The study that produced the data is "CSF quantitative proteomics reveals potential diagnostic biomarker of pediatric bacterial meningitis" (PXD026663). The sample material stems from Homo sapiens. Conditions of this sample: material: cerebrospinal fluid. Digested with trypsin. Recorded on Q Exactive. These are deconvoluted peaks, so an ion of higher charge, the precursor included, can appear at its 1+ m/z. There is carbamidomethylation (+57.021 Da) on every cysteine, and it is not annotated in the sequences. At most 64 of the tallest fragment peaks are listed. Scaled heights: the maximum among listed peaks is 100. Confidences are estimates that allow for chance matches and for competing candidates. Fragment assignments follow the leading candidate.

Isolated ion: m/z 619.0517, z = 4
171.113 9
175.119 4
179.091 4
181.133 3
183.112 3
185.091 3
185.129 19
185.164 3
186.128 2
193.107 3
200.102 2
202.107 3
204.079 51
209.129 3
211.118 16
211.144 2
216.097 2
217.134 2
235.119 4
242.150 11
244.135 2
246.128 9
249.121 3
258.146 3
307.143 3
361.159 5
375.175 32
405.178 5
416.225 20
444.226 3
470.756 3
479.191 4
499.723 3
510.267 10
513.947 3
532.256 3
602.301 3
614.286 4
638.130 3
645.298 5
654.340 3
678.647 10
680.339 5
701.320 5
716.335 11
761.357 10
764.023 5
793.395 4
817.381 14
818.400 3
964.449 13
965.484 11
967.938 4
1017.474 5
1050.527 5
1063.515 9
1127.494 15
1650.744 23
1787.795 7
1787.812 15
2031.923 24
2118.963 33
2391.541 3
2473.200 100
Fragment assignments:
175.119,y1
416.225,y4
645.298,y6
716.335,y7
817.381,y8
964.449,y9
1063.515,y10
532.256,y10++
761.357,y14++
1650.744,y15
1787.812,y16
967.938,y17++
2031.923,y18
2118.963,y19
185.129,b2
242.150,b3
200.102,y4-NH3++
2473.200,precursor
258.146,internal-GIS
Shortlist: {"ALGISPFHEHAEVVFTANDSGPR with a sodium ion in place of a proton (+21.982 Da) (unlocalised)": "90%"}
Protein: Transthyretin (TTR, P02766)